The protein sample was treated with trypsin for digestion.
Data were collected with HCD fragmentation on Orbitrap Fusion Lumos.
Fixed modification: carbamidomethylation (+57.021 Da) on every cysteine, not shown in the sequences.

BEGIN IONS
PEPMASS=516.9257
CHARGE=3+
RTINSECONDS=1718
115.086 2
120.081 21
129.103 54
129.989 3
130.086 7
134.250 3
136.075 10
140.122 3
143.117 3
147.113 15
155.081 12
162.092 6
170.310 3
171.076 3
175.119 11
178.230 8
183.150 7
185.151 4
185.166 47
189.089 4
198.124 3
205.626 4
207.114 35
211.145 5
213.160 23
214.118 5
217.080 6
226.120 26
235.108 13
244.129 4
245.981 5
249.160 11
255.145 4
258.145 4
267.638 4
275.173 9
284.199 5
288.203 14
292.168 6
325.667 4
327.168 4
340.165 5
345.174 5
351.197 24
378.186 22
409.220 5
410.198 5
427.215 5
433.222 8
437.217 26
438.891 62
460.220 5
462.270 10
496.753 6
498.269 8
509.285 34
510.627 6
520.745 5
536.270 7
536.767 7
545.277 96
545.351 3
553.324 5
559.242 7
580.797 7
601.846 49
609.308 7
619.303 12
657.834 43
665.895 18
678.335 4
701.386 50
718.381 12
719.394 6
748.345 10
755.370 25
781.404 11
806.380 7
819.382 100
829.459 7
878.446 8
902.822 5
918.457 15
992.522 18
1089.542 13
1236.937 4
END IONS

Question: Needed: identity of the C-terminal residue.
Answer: K, lysine.

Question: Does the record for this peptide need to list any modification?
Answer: Modifications to report: none.

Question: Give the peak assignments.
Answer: 147.11 [y1], 275.17 [y2], 509.29 [y4], 255.15 [y4 2+], 781.40 [y7], 878.45 [y8], 496.75 [y10 2+], 1089.54 [y11], 545.28 [y11 2+], 580.80 [y12 2+], 609.31 [y13 2+], 657.83 [y14 2+], 438.89 [y14 3+], 235.11 [b2], 460.22 [b5], 129.10 [y1-H2O], 130.09 [y1-NH3], 258.15 [y2-NH3], 918.46 [y9-NH3], 536.27 [y11-H2O 2+], 536.77 [y11-NH3 2+], 207.11 [a2], 226.12 [internal PGA], 437.22 [internal PGAPGG], 120.08 [Imm-F]

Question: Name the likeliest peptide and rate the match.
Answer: FSPGAPGGPGSQPHQK (confidence 0.99)